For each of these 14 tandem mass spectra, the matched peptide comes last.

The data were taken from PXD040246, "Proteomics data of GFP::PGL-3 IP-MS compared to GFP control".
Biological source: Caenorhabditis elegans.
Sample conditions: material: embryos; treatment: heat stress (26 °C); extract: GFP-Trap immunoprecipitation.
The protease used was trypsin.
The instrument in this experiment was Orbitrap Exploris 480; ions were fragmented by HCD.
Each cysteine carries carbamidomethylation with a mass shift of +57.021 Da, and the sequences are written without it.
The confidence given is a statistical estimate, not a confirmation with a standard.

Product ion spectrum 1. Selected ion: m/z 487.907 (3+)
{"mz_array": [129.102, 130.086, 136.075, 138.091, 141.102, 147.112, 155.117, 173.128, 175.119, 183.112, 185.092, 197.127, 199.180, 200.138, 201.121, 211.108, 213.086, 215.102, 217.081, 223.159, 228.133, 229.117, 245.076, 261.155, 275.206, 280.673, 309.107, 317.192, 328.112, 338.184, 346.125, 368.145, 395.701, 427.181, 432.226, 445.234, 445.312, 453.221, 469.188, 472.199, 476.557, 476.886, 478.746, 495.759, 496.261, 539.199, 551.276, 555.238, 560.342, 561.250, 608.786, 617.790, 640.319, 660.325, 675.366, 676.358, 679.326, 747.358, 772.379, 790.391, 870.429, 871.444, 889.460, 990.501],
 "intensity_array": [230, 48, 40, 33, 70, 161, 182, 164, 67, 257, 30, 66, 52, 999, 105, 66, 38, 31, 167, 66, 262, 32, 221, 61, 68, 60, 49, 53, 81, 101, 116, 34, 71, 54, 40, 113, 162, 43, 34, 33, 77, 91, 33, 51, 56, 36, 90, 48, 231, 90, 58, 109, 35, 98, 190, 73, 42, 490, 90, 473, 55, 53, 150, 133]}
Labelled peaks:
- 147.112: y1 +K
- 275.206: y2 +K
- 445.312: y4 +GL
- 223.159: y4²⁺
- 560.342: y5 +D
- 280.673: y5²⁺
- 675.366: y6 +D
- 338.184: y6²⁺
- 790.391: y7 +D
- 395.701: y7²⁺
- 889.460: y8 +V
- 445.234: y8²⁺
- 990.501: y9 +T
- 495.759: y9²⁺
- 617.790: y11²⁺ +DE
- 228.133: b2 +NL
- 472.199: b4 +DE
- 129.102: y1-H2O
- 130.086: y1-NH3
- 772.379: y7-H2O
- 871.444: y8-H2O
- 551.276: y10-H2O²⁺
- 608.786: y11-H2O²⁺
- 211.108: b2-NH3
- 555.238: b5-H2O
- 200.138: a2
- 173.128: int TV-CO
- 183.112: int TV-H2O
- 201.121: int TV
- 215.102: int VD
- 217.081: int DE-CO
- 229.117: int LD
- 245.076: int DE
- 328.112: int DET-H2O
- 346.125: int DET
- 496.261: y9²⁺ iso1
Interpretation: NLDETVDDDGLKK, secure
Modified residues: none
Matched intensity: 72%
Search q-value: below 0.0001

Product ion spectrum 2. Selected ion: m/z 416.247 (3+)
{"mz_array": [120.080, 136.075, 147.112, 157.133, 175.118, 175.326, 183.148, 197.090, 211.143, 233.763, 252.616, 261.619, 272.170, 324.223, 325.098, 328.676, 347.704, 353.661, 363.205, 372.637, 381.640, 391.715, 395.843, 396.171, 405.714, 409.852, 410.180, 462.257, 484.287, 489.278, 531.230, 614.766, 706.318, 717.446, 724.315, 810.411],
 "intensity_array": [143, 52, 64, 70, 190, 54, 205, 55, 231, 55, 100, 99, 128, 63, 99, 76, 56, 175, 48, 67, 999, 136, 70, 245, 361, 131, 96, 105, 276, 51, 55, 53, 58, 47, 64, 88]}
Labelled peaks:
- 175.118: y1 +R
- 810.411: y7
- 405.714: y7²⁺
- 462.257: y8²⁺ +L
- 211.143: b2 +IP
- 324.223: b3 +L
- 183.148: a2
- 120.080: immonium F
Interpretation: IPLLSRGSTFR, probable
Modified residues: none
Matched intensity: 28%
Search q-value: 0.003

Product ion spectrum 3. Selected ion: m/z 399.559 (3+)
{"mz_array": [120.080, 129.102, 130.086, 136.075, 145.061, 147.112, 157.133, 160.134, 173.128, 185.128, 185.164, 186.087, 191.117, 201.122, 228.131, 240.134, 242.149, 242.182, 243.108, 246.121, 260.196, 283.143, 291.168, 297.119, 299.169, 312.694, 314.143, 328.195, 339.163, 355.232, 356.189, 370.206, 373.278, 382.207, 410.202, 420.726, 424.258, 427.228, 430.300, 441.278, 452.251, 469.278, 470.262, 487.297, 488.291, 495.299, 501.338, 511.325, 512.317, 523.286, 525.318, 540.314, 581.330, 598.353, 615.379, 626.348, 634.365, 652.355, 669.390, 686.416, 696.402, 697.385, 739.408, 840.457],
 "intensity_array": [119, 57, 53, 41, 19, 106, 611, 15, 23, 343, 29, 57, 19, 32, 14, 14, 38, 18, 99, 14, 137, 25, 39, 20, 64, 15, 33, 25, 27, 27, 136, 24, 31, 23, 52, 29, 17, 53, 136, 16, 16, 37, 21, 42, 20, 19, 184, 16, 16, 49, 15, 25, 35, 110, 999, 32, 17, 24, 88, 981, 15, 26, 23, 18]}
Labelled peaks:
- 147.112: y1 +K
- 260.196: y2 +L
- 525.318: y4 +HQ
- 312.694: y5²⁺ +V
- 739.408: y6 +D
- 370.206: y6²⁺
- 840.457: y7 +T
- 420.726: y7²⁺
- 470.262: y8²⁺ +V
- 145.061: b2 +GS
- 129.102: y1-H2O
- 130.086: y1-NH3
- 240.134: b3-H2O
Interpretation: GSIVTDVHQLK, probable
Modified residues: none
Matched intensity: 10%
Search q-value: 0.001

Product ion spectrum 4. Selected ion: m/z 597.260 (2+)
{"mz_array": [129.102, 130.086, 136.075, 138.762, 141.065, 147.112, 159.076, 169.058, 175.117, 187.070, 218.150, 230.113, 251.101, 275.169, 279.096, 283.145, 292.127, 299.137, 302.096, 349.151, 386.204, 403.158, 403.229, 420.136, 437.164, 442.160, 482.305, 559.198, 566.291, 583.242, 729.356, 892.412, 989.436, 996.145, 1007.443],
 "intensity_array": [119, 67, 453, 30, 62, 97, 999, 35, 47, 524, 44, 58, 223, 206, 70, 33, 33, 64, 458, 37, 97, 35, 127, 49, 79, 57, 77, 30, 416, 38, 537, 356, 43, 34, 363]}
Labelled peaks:
- 147.112: y1 +K
- 218.150: y2 +A
- 275.169: y3 +G
- 403.229: y4 +Q
- 566.291: y5 +Y
- 729.356: y6 +Y
- 892.412: y7 +Y
- 1007.443: y8 +D
- 187.070: b2 +DA
- 302.096: b3 +D
- 129.102: y1-H2O
- 130.086: y1-NH3
- 386.204: y4-NH3
- 989.436: y8-H2O
- 169.058: b2-H2O
- 159.076: a2
- 251.101: int DY-CO
- 279.096: int DY
- 292.127: int YQ
- 349.151: int YQG
- 442.160: int DYY
- 136.075: immonium Y
Interpretation: DADYYYQGAK, secure
Modified residues: none
Matched intensity: 89%
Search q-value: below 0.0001

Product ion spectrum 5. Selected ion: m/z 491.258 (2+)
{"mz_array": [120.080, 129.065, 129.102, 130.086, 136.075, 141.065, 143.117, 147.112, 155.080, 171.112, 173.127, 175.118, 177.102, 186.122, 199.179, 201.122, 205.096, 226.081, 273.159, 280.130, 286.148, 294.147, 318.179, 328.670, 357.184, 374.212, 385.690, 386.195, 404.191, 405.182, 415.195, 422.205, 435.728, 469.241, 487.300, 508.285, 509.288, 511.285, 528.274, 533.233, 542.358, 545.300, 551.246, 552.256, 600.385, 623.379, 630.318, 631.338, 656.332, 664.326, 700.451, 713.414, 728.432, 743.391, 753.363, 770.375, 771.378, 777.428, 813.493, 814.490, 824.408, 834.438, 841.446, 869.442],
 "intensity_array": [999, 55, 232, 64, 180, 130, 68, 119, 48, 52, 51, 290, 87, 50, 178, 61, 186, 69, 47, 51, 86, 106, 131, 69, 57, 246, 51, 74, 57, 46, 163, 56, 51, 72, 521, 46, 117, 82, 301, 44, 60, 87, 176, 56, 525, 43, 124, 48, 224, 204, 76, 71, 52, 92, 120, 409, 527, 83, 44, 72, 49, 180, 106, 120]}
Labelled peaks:
- 147.112: y1 +K
- 294.147: y2 +M[Oxidation]
- 422.205: y3 +Q
- 551.246: y4 +E
- 664.326: y5 +I
- 834.438: y7 +GL
- 205.096: b2 +FG
- 318.179: b3 +L
- 129.102: y1-H2O
- 130.086: y1-NH3
- 405.182: y3-NH3
- 533.233: y4-H2O
- 713.414: y6-CH4SO
- 177.102: a2
- 120.080: immonium F
Interpretation: FGLIEQM[Oxidation]K, secure
Modified residues: oxidation on M7
Matched intensity: 30%
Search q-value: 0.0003

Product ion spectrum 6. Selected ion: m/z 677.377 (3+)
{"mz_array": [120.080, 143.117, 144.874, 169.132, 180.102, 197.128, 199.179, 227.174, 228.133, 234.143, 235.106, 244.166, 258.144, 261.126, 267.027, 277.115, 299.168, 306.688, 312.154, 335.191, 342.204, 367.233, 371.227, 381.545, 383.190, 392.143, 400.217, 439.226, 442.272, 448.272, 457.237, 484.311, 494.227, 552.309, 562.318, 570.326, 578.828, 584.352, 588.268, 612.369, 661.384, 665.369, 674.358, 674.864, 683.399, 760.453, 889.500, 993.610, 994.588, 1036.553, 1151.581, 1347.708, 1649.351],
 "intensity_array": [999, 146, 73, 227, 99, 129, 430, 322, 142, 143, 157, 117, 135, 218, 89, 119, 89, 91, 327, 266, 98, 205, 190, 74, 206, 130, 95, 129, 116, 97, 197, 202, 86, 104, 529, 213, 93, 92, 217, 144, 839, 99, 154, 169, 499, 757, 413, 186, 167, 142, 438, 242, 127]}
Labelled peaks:
- 234.143: y2 +SK
- 335.191: y3 +T
- 448.272: y4 +L
- 562.318: y5 +N
- 661.384: y6 +V
- 760.453: y7 +V
- 889.500: y8 +E
- 1036.553: y9 +F
- 1151.581: y10 +D
- 1347.708: y12 +PV
- 674.358: y12²⁺
- 227.174: b2 +IL
- 484.311: b5 +SAV
- 612.369: b6 +Q
- 683.399: b7 +A
- 367.233: b4-H2O
- 199.179: a2
- 169.132: int PV-CO
- 197.128: int PV
- 228.133: int VQ
- 258.144: int SAV
- 277.115: int FE
- 299.168: int AVQ
- 312.154: int PVD
- 371.227: int LSAV
- 383.190: int APVD
- 392.143: int DFE
- 588.268: int PVDFE
- 120.080: immonium F
- 674.864: y12²⁺ iso1
Interpretation: ILSAVQAPVDFEVVNLTSK, secure
Modified residues: none
Matched intensity: 76%
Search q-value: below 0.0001

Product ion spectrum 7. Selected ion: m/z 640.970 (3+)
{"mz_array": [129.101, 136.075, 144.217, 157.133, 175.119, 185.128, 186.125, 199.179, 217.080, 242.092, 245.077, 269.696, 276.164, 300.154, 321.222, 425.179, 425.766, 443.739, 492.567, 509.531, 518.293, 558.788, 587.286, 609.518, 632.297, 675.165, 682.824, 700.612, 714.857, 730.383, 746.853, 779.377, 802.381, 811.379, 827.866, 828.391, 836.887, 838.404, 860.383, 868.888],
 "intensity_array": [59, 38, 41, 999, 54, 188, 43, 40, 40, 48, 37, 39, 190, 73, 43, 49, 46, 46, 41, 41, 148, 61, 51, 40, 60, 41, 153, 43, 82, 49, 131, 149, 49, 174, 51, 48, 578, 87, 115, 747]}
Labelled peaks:
- 175.119: y1 +R
- 276.164: y2 +T
- 518.293: y4 +LE
- 443.739: y7²⁺ +RPD
- 558.788: y9²⁺ +TE
- 632.297: y10²⁺ +M[Oxidation]
- 682.824: y11²⁺ +T
- 746.853: y12²⁺ +Q
- 811.379: y13²⁺ +E
- 868.888: y14²⁺ +D
- 185.128: b2 +AI
- 300.154: b3 +D
- 714.857: y12-CH4SO²⁺
- 779.377: y13-CH4SO²⁺
- 836.887: y14-CH4SO²⁺
- 860.383: y14-NH3²⁺
- 157.133: a2
- 217.080: int DE-CO
- 245.077: int DE
Interpretation: AIDEQTM[Oxidation]TERPDLETR, secure
Modified residues: oxidation on M7
Matched intensity: 80%
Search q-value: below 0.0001

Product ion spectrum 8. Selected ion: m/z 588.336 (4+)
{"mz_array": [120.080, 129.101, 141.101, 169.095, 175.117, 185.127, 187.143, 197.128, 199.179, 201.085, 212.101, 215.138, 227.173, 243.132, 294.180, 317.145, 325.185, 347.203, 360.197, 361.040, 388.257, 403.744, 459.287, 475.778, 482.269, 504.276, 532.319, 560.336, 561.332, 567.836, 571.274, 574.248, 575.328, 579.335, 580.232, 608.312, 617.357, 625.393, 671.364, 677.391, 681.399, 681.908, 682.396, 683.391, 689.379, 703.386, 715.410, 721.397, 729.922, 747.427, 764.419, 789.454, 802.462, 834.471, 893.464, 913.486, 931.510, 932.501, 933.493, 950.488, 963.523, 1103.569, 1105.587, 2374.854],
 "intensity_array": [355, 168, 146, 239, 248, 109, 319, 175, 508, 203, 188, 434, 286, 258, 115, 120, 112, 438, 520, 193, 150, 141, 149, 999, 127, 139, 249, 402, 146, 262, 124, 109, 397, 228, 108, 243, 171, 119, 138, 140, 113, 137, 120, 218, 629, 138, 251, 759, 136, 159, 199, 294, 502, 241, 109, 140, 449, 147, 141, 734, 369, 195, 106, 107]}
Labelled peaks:
- 175.117: y1 +R
- 683.391: y6
- 475.778: y9²⁺ +PAV
- 532.319: y10²⁺ +L
- 567.836: y11²⁺ +A
- 681.399: y13²⁺ +NI
- 729.922: y14²⁺ +P
- 169.095: b2 +AP
- 1103.569: b11
- 347.203: b4-H2O
- 561.332: b6-H2O
- 141.101: a2
- 294.180: int PPV
- 325.185: int PNI
Interpretation: APPVTLPDTPNIALPAVPASRPR, probable
Modified residues: none
Matched intensity: 23%
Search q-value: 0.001

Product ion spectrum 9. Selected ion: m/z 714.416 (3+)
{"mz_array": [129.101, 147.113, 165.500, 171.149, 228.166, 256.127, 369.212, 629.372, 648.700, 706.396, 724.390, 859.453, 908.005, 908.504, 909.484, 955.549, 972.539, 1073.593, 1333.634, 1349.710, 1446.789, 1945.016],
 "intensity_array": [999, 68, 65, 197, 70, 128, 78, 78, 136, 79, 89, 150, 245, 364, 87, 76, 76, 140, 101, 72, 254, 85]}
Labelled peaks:
- 147.113: y1 +K
- 859.453: y7
- 972.539: y8 +I
- 1073.593: y9 +T
- 1349.710: y11 +YL
- 1446.789: y12 +P
- 908.005: y16²⁺
- 955.549: b9
- 706.396: b13²⁺
- 129.101: y1-H2O
- 171.149: a2
- 256.127: int PGT
- 369.212: int PGTL
- 908.504: y16²⁺ iso1
Interpretation: VVKPGTLPYLTIEHILGYK, probable
Modified residues: none
Matched intensity: 80%
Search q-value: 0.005

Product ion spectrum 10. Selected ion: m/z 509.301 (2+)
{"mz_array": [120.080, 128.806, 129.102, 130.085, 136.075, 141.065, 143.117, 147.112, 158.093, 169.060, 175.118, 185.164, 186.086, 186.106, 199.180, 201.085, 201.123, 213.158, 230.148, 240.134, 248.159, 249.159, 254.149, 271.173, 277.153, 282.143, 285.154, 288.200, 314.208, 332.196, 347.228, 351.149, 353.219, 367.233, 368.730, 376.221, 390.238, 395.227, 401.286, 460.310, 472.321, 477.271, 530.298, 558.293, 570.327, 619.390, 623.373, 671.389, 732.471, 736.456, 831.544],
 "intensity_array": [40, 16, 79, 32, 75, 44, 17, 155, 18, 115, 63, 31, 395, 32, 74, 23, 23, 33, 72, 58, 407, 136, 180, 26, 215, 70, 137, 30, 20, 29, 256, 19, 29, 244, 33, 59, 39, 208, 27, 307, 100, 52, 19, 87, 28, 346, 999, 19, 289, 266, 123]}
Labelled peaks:
- 147.112: y1 +K
- 248.159: y2 +T
- 347.228: y3 +V
- 460.310: y4 +L
- 623.373: y5 +Y
- 736.456: y6 +I
- 368.730: y6²⁺
- 169.060: b2 +[Gln->pyro-Glu]-QG
- 282.143: b3 +I
- 395.227: b4 +I
- 558.293: b5 +Y
- 129.102: y1-H2O
- 130.085: y1-NH3
- 230.148: y2-H2O
- 141.065: a2
- 254.149: a3
- 367.233: a4
- 530.298: a5
- 185.164: int LV-CO
- 201.123: int VT
- 213.158: int LV
- 249.159: int IY-CO
- 277.153: int IY
- 314.208: int LVT
- 376.221: int YLV
- 390.238: int IIY
- 477.271: int YLVT
- 136.075: immonium Y
Interpretation: [Gln->pyro-Glu]-QGIIYLVTK, secure
Modified residues: cyclisation to pyroglutamate on the N-terminus
Matched intensity: 69%
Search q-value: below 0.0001

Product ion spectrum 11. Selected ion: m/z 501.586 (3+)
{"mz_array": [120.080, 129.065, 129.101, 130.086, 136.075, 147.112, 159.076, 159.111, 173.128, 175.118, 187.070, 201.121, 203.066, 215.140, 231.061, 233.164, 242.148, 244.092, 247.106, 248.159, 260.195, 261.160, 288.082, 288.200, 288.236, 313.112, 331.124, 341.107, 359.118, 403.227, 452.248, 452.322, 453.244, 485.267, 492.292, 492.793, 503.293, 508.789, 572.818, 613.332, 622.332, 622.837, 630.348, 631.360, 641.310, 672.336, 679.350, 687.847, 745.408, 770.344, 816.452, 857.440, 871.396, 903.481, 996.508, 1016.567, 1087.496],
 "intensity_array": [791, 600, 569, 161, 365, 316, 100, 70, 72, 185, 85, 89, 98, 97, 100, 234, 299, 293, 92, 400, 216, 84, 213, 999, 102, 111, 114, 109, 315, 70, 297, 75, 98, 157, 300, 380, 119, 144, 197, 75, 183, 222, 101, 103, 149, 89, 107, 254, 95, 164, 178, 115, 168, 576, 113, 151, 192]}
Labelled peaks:
- 175.118: y1 +R
- 288.200: y2 +I
- 403.227: y3 +D
- 745.408: y6 +DKV
- 816.452: y7 +A
- 903.481: y8 +S
- 452.248: y8²⁺
- 1016.567: y9 +I
- 508.789: y9²⁺
- 572.818: y11²⁺ +GA
- 687.847: y13²⁺ +DD
- 129.065: b2 +GA
- 244.092: b3 +D
- 359.118: b4 +D
- 485.267: y4-NH3
- 341.107: b4-H2O
- 331.124: a4
- 242.148: int GAI
- 288.082: int DDG
Interpretation: GADDGAISADKVDIR, secure
Modified residues: none
Matched intensity: 43%
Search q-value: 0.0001

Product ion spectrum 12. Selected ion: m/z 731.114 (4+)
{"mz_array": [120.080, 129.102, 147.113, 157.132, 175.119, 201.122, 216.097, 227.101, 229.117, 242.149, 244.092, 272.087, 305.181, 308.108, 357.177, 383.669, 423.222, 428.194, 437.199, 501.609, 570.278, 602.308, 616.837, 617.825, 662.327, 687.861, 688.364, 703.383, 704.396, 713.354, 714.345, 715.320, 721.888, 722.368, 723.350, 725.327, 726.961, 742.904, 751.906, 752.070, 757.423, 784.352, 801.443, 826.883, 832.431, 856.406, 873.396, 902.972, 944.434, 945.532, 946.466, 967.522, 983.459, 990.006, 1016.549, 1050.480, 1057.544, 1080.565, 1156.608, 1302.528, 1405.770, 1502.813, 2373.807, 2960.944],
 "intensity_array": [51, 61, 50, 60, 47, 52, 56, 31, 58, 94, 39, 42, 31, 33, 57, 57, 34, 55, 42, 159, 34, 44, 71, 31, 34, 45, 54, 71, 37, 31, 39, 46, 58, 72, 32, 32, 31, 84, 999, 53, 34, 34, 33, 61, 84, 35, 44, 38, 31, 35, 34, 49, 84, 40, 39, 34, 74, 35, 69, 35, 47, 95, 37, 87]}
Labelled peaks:
- 147.113: y1 +K
- 305.181: y3 +TG
- 967.522: y9
- 1405.770: y13
- 703.383: y13²⁺
- 1502.813: y14 +P
- 751.906: y14²⁺
- 501.609: y14³⁺
- 801.443: y15²⁺ +V
- 242.149: b2 +IQ
- 357.177: b3 +D
- 715.320: b7
- 873.396: b9 +SA
- 944.434: b10 +A
- 129.102: y1-H2O
- 742.904: y14-H2O²⁺
- 437.199: b4-NH3
- 784.352: b8-H2O
- 201.122: int EV-CO
- 216.097: int QD-CO
- 227.101: int PE
- 229.117: int EV
- 244.092: int QD
- 423.222: int VPPE
- 120.080: immonium F
Interpretation: IQDPSSSSAASSDSVPPEVIFIHAGHTGK, probable
Modified residues: none
Matched intensity: 56%
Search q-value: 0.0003

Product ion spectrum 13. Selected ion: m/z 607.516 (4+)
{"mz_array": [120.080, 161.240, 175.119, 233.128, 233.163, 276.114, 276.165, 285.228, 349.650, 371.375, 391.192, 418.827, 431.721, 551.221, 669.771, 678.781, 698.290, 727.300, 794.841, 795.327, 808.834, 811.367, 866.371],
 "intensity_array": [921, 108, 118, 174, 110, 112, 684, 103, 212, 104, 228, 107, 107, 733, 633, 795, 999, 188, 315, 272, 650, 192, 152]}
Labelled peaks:
- 175.119: y1 +R
- 276.165: y2 +T
- 391.192: y3 +D
- 551.221: y4 +C
- 276.114: y4²⁺
- 698.290: y5 +F
- 349.650: y5²⁺
- 811.367: y6 +L
- 678.781: b12²⁺
- 727.300: b13²⁺ +P
- 808.834: b14²⁺ +Y
- 669.771: b12-H2O²⁺
- 120.080: immonium F
Interpretation: ATCSHQRPNCGSPYLFCDTR, probable
Modified residues: only the fixed ones
Matched intensity: 81%
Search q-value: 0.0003

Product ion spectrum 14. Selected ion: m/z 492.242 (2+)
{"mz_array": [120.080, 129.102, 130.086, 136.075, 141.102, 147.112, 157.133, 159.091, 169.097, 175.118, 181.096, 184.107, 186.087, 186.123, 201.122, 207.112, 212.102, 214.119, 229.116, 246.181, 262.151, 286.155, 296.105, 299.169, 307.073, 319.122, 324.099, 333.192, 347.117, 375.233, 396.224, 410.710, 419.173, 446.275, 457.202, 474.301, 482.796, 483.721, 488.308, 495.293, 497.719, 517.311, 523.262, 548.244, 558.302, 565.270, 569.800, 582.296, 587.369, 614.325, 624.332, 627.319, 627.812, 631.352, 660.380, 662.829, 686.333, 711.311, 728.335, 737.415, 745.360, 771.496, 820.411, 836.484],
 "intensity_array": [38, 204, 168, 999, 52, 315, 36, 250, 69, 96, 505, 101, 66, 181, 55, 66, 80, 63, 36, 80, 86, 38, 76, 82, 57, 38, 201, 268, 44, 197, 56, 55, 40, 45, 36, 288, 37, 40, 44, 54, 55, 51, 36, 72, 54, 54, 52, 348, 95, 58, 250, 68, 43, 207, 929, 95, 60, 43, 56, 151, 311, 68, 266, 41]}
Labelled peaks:
- 175.118: y1 +R
- 262.151: y2 +S
- 375.233: y3 +L
- 474.301: y4 +V
- 660.380: y5 +W
- 820.411: y6 +C
- 410.710: y6²⁺
- 324.099: b2 +YC
- 296.105: a2
- 201.122: int LS
- 286.155: int WV
- 319.122: int CW-CO
- 347.117: int CW
- 136.075: immonium Y
- 159.091: immonium W
Interpretation: YCWVLSR, secure
Modified residues: only the fixed ones
Matched intensity: 42%
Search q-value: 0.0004